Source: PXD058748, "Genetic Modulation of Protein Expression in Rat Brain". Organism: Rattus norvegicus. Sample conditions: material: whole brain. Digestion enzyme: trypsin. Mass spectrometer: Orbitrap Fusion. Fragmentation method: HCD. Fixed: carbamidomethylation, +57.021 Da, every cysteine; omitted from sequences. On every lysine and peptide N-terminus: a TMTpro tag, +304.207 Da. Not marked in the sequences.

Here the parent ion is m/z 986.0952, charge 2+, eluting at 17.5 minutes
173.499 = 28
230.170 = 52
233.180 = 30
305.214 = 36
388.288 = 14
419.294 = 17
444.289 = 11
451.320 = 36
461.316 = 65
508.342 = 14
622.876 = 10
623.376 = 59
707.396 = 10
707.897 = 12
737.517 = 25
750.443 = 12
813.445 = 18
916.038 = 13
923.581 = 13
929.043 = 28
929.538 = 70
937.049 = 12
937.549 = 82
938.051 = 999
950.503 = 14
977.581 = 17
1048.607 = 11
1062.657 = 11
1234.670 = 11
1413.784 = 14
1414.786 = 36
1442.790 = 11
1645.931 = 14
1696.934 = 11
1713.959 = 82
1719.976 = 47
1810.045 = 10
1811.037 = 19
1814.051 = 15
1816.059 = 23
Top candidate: KGEGLQNQGK (0.90)
PTMs: only the fixed ones
Formula: C67[13C]21H150N18[15N]6O25
Intensity explained: 9%
Bond coverage: 5 of 9
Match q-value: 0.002
From protein: Ribosome-binding protein 1 (Rrbp1, F1M853)
Taxon: Rattus norvegicus
Order taken from the database: G2-E3, G4-Q6, N7-Q8
Matched peaks: 451.320: y1, 508.342: y2, 750.443: y4, 1048.607: y7, 1234.670: y9, 737.517: b1, 923.581: b3, 977.581: precursor-NH3 2+, 305.214: cleaved tag